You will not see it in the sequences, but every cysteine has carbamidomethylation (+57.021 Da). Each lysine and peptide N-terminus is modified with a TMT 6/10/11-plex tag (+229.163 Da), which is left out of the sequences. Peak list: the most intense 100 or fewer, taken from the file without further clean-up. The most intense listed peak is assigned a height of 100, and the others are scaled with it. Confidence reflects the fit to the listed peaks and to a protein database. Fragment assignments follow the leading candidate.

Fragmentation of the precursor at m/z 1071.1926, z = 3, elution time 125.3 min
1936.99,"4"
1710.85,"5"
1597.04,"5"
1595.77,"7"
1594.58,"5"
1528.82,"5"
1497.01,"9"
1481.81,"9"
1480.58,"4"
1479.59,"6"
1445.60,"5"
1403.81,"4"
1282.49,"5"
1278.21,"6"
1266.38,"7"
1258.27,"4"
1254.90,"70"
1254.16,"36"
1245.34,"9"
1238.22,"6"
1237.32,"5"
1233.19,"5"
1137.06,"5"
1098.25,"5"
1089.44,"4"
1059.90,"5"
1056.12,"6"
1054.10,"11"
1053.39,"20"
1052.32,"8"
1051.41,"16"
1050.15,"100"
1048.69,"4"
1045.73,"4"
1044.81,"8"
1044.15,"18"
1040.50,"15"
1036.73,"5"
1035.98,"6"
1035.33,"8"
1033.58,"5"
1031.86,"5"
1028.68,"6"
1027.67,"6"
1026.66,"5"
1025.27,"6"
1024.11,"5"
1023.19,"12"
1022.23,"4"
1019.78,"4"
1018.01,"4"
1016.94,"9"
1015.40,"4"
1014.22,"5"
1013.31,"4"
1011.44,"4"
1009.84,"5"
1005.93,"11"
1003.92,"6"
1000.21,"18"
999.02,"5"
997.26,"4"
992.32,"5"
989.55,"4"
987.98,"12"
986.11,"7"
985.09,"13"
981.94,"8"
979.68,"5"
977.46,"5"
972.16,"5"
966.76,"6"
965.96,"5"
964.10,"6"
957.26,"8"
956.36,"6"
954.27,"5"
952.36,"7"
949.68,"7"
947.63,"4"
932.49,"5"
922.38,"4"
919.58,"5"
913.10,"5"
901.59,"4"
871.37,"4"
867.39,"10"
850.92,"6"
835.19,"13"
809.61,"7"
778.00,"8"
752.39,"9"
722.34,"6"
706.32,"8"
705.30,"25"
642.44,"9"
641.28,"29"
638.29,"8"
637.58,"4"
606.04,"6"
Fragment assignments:
- y18++, 1254.16
- b4+, 705.30
- y7+, 1051.41
- b13++, 987.98
- b11++, 867.39
- y18-H2O++ or b18++, 1245.34
- b14++, 1016.94
- b9++, 752.39
- b4+ iso1, 706.32
- y7+ iso1, 1052.32
- y6+, 952.36
- y4+, 722.34
- y11+, 1479.59
- y14++, 913.10
- y7-H2O+, 1033.58
- y11+ iso1, 1480.58
Likeliest peptide: NM[Oxidation]VDPKDIDDDLEGEVTEECGK
Chance of being right: 0.99
Modified residues: oxidation on M2
Intensity explained: 19%
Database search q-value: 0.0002
Protein match: Poly(U)-binding-splicing factor PUF60 (PUF60, Q9UHX1)
Residues: 468-489
Taxon: Homo sapiens
Neutral mass: 3210.556 Da
Residues whose order the peaks leave open: N1-D4, P5-I8, L12-E13, T17-E18, E19-K22

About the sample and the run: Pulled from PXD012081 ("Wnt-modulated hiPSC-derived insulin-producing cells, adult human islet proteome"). The sample under study is from Homo sapiens. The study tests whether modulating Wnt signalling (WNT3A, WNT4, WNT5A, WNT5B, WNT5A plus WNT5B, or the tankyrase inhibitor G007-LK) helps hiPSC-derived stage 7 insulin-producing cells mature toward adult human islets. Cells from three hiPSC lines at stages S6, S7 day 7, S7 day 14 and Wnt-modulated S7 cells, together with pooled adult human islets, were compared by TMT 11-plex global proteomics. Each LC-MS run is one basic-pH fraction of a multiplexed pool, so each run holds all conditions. The sample: run type: fraction series; material: hiPSC-derived pancreatic endocrine cells and adult pancreatic islets (mixed in TMT pool); extract: basic pH reversed-phase peptide fraction. For digestion, trypsin was used. MS2 spectra: CID, acquired on Orbitrap Fusion. Fragment masses are of low resolution, good to about 0.5 m/z.